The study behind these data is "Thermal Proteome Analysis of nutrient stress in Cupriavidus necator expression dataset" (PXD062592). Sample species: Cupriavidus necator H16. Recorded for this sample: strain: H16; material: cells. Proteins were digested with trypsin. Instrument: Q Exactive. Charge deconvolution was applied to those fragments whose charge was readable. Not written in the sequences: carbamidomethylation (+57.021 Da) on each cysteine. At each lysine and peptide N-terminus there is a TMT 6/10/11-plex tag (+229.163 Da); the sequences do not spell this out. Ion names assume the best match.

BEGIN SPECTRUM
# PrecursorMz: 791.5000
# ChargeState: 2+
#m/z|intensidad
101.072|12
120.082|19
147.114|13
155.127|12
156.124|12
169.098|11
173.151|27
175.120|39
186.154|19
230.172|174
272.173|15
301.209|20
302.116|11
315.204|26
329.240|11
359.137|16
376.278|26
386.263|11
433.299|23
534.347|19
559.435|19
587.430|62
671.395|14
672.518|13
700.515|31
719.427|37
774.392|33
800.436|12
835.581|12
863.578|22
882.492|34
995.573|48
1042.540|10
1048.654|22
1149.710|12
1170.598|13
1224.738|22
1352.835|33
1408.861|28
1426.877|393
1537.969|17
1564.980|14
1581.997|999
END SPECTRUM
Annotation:
- immonium Q, 101.07
- cleaved tag, 230.17
- y1, 376.28
- y2, 433.30
- y3, 534.35
- a1, 559.44
- b1, 587.43
- a2, 672.52
- b2, 700.52
- y5, 719.43
- a3, 835.58
- b3, 863.58
- y6, 882.49
- y7, 995.57
- b5, 1048.65
- b6, 1149.71
- p, 1582.00
Call: KLYGQTGK
ID confidence: confident
Modified residues: only the fixed ones
Formula: C64[13C]12H127N14[15N]3O18
Intensity explained: 65%
Cleavages seen: 6 of 7
Taxon: Cupriavidus necator
Observed mass: 1580.985 Da
Order not fixed by the main ion series: G4-Q5